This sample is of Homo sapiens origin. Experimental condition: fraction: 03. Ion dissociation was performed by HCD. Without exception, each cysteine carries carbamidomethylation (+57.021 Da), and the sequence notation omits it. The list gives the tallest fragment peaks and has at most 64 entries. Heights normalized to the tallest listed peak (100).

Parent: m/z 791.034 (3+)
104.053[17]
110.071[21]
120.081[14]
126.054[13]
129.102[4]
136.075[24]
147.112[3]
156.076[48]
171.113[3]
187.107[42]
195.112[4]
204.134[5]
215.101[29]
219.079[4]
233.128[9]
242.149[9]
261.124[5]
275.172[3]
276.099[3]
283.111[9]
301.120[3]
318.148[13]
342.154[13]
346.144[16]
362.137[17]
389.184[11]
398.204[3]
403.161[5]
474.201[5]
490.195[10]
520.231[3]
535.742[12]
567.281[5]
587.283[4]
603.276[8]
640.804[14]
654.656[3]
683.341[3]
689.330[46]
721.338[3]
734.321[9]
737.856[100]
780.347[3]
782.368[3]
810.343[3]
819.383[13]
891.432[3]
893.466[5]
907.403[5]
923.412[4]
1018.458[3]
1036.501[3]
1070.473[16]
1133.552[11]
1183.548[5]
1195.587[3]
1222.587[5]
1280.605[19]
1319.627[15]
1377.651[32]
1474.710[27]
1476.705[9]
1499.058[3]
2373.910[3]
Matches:
* DVM(ox)AGLMYPPPLYDAHELWH | fair
* DVMAGLM(ox)YPPPLYDAHELWH | speculative
These differ only in where the modification sits.
From protein: Annexin A10 (ANXA10, Q9UJ72)
Position in protein: 81-100
Observed mass: 2370.080 Da
Peak labels under the best match: {"imm M": 104.053, "imm H": 110.071, "imm Y": 136.075, "y1": 156.076, "int GL": 171.113, "a2": 187.107, "int PP": 195.112, "b2": 215.101, "int M(ox)A": 219.079, "int YP-CO": 233.128, "int AGL": 242.149, "int YP": 261.124, "int M(ox)AG": 276.099, "int VM(ox)A": 318.148, "y2": 342.154, "b3": 362.137, "int M(ox)AGL": 389.184, "b5": 490.195, "b6": 603.276, "y10^2": 640.804, "int PPPLYD": 683.341, "y11^2": 689.330, "y5": 721.338, "b7": 734.321, "y12^2": 737.856, "y13^2": 819.383, "y7": 907.403, "y8": 1070.473, "y9": 1183.548, "y10": 1280.605, "y11": 1377.651, "y12": 1474.710}